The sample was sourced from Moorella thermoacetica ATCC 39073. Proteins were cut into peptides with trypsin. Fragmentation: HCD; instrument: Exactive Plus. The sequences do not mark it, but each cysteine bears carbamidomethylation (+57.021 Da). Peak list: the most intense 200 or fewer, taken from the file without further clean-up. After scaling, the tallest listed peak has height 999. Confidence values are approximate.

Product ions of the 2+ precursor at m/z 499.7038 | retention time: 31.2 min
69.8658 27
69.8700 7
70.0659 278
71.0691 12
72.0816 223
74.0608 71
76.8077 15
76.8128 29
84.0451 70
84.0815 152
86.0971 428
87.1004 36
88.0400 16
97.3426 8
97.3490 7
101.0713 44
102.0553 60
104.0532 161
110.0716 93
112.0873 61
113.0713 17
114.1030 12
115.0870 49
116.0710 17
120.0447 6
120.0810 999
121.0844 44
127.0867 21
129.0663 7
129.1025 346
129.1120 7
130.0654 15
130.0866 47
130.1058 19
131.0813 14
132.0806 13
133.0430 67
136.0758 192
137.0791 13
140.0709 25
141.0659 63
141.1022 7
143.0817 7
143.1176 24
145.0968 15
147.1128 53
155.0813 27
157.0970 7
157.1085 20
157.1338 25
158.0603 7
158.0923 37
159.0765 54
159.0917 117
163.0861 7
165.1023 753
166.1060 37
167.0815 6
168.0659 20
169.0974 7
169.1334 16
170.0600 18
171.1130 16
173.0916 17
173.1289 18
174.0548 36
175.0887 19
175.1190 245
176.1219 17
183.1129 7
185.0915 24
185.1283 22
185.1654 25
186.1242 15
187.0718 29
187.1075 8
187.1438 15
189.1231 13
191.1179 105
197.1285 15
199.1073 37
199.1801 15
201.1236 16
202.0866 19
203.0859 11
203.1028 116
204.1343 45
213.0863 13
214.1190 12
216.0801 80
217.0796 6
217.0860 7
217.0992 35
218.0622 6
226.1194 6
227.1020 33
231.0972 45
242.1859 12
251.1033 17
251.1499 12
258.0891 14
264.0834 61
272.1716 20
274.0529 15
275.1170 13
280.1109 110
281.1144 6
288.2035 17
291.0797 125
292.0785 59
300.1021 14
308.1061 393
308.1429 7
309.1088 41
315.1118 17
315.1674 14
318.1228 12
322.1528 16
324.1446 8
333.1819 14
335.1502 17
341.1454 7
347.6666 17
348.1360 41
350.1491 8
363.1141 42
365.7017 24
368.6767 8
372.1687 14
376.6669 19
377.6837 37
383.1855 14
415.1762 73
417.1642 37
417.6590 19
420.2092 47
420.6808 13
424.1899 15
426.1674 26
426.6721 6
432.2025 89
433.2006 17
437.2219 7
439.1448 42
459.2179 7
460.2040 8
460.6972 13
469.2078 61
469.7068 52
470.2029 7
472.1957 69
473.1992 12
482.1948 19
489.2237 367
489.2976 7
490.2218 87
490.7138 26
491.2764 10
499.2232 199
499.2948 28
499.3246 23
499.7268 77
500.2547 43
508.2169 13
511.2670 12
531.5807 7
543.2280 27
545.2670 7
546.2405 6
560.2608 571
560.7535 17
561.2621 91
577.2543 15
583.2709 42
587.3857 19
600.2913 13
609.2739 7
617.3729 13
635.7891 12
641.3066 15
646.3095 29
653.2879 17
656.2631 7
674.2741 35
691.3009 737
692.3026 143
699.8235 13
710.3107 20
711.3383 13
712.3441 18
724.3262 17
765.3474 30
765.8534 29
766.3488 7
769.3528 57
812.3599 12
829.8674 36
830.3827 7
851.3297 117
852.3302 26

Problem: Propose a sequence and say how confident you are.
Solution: FCMAGPCR [0.99]

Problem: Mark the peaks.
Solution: imm. P = 70.0659; imm. P M+1 = 71.0691; internal-AG-28 = 101.0713; imm. M = 104.0532; imm. R-17 = 112.0873; imm. F = 120.0810; imm. F M+1 = 121.0844; internal-GP-28 = 127.0867; internal-AG = 129.0663; imm. R = 129.1120; imm. C(cam) = 133.0430; internal-GP = 155.0813; y1-18 = 157.1085; y1-17 = 158.0923; internal-MA-28 = 175.0887; y1 = 175.1190; y1 M+1 = 176.1219; internal-MA = 203.0859; internal-AGP = 226.1194; internal-PC = 258.0891; internal-CM-28 = 264.0834; a2 = 280.1109; a2 M+1 = 281.1144; internal-CM = 292.0785; b2 = 308.1061; b2 M+1 = 309.1088; internal-GPC = 315.1118; y2-17 = 318.1228; y2 = 335.1502; internal-CMA = 363.1141; y3-17 = 415.1762; y7-17^2 = 417.6590; y7^2 = 426.1674; y7^2 M+1 = 426.6721; y3 = 432.2025; b3 = 439.1448; y4-17 = 472.1957; y4-17 M+1 = 473.1992; y4 = 489.2237; y5 = 560.2608; y5 M+1 = 561.2621; y6-17 = 674.2741; y6 = 691.3009; y6 M+1 = 692.3026; y7 = 851.3297; y7 M+1 = 852.3302

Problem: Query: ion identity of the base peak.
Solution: Identity of m/z 120.0810: imm. F - the immonium ion of phenylalanine.

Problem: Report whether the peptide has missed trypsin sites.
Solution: Zero missed sites.

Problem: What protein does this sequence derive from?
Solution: Carbon monoxide dehydrogenase/acetyl-CoA synthase subunit beta (P27989), residues 70 to 77 (other genes whose proteins hold it: 1).

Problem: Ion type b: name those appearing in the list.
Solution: b2 and b3.